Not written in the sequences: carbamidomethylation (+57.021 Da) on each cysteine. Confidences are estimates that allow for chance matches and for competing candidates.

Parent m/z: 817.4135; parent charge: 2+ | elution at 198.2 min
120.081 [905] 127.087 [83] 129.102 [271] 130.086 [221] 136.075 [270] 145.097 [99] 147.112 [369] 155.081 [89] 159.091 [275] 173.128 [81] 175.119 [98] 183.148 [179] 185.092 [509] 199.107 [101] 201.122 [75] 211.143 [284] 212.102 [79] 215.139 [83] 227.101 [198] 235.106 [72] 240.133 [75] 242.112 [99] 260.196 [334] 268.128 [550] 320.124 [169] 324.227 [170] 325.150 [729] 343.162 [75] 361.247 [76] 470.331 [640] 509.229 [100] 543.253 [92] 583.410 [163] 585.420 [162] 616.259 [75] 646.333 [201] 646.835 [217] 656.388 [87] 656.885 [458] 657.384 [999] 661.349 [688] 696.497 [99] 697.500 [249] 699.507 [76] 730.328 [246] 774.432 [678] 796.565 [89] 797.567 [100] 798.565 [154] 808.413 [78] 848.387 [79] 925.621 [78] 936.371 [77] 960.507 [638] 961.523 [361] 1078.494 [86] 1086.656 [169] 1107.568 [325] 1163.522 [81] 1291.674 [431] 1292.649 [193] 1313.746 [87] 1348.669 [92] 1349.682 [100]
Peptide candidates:
#1 (+42.01)-AATGPSFWLGNETLK, 99%
Modified residues: acetylation on the N-terminus
Formula: C75H112N18O23
Mass error: -1.4 ppm
Backbone bonds with an ion: 10 of 14
Taxon: Homo sapiens
Measured neutral mass: 1632.812 Da
Residues the ladder does not order: A1-A2, P5-S6, G10-E12
Matched peaks:
120.081 [905][imm(F)] 127.087 [83][GP-CO internal] 129.102 [271][y1-H2O] 130.086 [221][y1-NH3] 136.075 [270][?] 145.097 [99][?] 147.112 [369][y1] 155.081 [89][GP internal] 159.091 [275][imm(W)] 173.128 [81][?] 175.119 [98][?] 183.148 [179][?] 185.092 [509][b2] 199.107 [101][?] 201.122 [75][?] 211.143 [284][?] 212.102 [79][?] 215.139 [83][TL internal] 227.101 [198][?] 235.106 [72][SF internal] 240.133 [75][?] 242.112 [99][GPS internal] 260.196 [334][y2] 268.128 [550][b3-H2O] 320.124 [169][?] 324.227 [170][?] 325.150 [729][b4-H2O] 343.162 [75][b4] 361.247 [76][y3] 470.331 [640][?] 509.229 [100][b6-H2O] 543.253 [92][?] 583.410 [163][?] 585.420 [162][?] 616.259 [75][?] 646.333 [201][y11 2+] 646.835 [217][y11 2+ 13C] 656.388 [87][?] 656.885 [458][?] 657.384 [999][?] 661.349 [688][y6] 696.497 [99][?] 697.500 [249][?] 699.507 [76][?] 730.328 [246][?] 774.432 [678][y7] 796.565 [89][?] 797.567 [100][?] 798.565 [154][?] 808.413 [78][prec-H2O 2+] 848.387 [79][?] 925.621 [78][?] 936.371 [77][?] 960.507 [638][y8] 961.523 [361][?] 1078.494 [86][?] 1086.656 [169][?] 1107.568 [325][y9] 1163.522 [81][?] 1291.674 [431][y11] 1292.649 [193][?] 1313.746 [87][?] 1348.669 [92][y12] 1349.682 [100][y12 13C]

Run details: The origin of the sample is Homo sapiens. Sample details: material: colorectal tissue, microdissected cells (FFPE); clinical group: cancer. Peptide fragmentation: HCD.